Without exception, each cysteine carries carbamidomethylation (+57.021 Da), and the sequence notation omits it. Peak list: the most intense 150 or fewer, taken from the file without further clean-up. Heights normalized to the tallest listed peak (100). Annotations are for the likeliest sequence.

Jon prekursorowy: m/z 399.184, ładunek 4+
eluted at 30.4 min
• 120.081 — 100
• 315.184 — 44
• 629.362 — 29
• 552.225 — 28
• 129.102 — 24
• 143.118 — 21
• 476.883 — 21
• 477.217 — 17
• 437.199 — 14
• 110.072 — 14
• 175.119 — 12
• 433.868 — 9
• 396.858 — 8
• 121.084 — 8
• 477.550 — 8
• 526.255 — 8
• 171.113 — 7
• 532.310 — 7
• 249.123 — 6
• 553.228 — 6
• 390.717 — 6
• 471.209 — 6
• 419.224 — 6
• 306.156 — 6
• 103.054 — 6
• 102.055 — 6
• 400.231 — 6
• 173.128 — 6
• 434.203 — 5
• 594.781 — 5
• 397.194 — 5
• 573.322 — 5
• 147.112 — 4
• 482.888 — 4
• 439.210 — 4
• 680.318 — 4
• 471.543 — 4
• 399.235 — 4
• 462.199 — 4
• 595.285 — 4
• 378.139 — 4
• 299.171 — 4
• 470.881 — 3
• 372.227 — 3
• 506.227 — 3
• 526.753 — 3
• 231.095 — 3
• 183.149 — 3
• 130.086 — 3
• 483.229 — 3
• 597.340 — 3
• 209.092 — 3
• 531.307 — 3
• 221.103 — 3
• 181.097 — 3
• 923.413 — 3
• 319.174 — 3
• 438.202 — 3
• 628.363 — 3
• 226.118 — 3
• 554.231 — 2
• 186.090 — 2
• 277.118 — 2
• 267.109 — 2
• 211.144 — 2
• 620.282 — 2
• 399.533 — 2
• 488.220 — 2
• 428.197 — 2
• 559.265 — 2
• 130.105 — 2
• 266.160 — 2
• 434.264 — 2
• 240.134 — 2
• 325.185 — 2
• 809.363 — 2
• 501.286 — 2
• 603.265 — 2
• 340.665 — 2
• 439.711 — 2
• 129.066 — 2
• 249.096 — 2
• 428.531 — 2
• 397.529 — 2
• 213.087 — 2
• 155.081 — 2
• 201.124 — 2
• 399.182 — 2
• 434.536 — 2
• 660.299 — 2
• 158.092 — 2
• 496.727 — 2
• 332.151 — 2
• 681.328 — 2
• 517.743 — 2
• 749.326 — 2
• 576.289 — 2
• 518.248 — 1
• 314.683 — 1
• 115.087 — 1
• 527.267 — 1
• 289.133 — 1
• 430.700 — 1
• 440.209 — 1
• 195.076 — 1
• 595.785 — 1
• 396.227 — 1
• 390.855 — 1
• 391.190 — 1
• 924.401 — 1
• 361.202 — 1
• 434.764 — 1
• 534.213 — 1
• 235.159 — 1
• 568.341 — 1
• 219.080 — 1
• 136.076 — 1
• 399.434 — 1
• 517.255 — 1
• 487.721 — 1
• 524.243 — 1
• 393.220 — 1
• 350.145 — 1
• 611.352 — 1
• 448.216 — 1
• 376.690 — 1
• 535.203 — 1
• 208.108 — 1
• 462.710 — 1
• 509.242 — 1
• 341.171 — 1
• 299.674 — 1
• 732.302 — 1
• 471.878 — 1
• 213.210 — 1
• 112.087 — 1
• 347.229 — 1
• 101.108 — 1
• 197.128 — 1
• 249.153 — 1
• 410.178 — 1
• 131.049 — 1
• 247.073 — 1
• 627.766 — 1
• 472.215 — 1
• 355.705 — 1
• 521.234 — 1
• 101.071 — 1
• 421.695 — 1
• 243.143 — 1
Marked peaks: immonium K at 101.108; immonium E at 102.055; immonium H at 110.072; immonium R-17 at 112.087; immonium F at 120.081; immonium F 13C at 121.084; y1-17 at 158.092; y1 at 175.119; internal DM-28 at 219.080; internal KN at 243.143; internal DM at 247.073; internal EH-18 at 249.096; a2 at 249.123; internal HK at 266.160; internal EH at 267.109; b2 at 277.118; y2-17 at 289.133; y2 at 306.156; y5-17^2 at 332.151; y5^2 at 340.665; y9^3 at 396.858; y9^3 13C at 397.194; y9^3 13C2 at 397.529; prec^4 at 399.182; prec^4 13C at 399.434; y3 at 437.199; y3 13C at 438.202; y11^3 at 482.888; y8-18^2 at 517.255; y8-17^2 at 517.743; y8-17^2 13C at 518.248; internal EEHK at 524.243; y8^2 at 526.255; y8^2 13C at 526.753; y4-18 at 534.213; y4-17 at 535.203; y4 at 552.225; y4 13C at 553.228; y4 13C2 at 554.231; y9^2 at 594.781; y9^2 13C at 595.285; y9^2 13C2 at 595.785; y5 at 680.318; y5 13C at 681.328; y6 at 809.363; y7 at 923.413
Best match: FEEHKNEKDMMR [near certain]
Elemental formula: C66H104N20O22S2
Order not shown by the fragments: none

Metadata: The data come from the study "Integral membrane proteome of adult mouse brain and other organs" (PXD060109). The origin of the sample is Mus musculus. Conditions of this sample: genotype: wild type; material: skeletal muscle; extract: integral membrane fraction (carbonate-extracted); time: adult. The proteins had been digested by trypsin.